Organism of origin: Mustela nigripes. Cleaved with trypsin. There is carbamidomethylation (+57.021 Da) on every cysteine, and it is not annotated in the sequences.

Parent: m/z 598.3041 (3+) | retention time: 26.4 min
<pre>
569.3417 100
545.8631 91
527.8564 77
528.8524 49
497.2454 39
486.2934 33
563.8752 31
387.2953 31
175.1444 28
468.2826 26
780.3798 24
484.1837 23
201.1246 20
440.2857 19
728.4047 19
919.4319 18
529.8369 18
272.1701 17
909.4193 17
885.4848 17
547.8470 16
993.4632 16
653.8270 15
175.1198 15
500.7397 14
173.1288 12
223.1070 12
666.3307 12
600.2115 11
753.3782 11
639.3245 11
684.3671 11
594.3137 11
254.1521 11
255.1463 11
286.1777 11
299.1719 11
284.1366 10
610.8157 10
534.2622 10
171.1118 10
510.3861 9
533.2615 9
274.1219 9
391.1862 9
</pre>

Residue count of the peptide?
Number of residues: 15.

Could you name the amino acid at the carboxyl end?
Arginine [R].

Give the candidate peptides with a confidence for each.
1. RNPEPWETVDPTVPR 99%

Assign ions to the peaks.
- 569.3417: y5
- 497.2454: b4
- 780.3798: b6
- 272.1701: y2
- 909.4193: b7
- 175.1198: y1
- 684.3671: y6
- 255.1463: y2-17

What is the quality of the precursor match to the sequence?
Computed m/z 598.3041, giving 0.0 ppm error.

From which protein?
Normal mucosa of esophagus-specific gene 1 protein (CUNH15orf48, A0A8U0MQW6, Mustela putorius), residues 46 to 60; the same sequence is also encoded elsewhere (other genes: 1).

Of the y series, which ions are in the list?
y1, y2, y5 and y6.

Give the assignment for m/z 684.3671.
You are looking at y6 at m/z 684.3671, which corresponds to the last 6 residues (DPTVPR), charge 1+.